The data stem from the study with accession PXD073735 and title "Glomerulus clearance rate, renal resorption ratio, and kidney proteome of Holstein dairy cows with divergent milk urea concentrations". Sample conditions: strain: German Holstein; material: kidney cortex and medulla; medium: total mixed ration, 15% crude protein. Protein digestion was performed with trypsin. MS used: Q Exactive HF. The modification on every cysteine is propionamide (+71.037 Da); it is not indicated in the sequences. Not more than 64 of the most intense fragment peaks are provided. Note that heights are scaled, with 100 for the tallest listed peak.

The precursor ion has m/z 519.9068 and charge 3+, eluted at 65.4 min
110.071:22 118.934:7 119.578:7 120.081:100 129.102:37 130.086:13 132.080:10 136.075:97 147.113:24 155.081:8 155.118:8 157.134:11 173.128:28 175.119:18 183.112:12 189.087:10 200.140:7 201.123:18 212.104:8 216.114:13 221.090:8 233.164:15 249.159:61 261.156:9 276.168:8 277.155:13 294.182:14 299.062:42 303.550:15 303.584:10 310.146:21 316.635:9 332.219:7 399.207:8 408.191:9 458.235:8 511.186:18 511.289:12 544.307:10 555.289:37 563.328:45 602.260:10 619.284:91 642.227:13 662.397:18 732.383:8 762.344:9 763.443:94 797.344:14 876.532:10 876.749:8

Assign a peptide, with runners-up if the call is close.
DTFM[Oxidation]MIALPNM[Oxidation]NK, probability 95%

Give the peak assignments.
imm. F: 120.081
y5: 619.284
y1-H2O: 129.102
y5-CH4SO: 555.289
y1: 147.113
y5++: 310.146
b4: 511.186
b5: 642.227
y1-NH3: 130.086
a2: 189.087
y5-NH3: 602.260
b7-CH4SO: 762.344
y3: 408.191
y2: 261.156
y4-CH4SO: 458.235

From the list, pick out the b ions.
b4 and b5.

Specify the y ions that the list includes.
y1, y2, y3 and y5.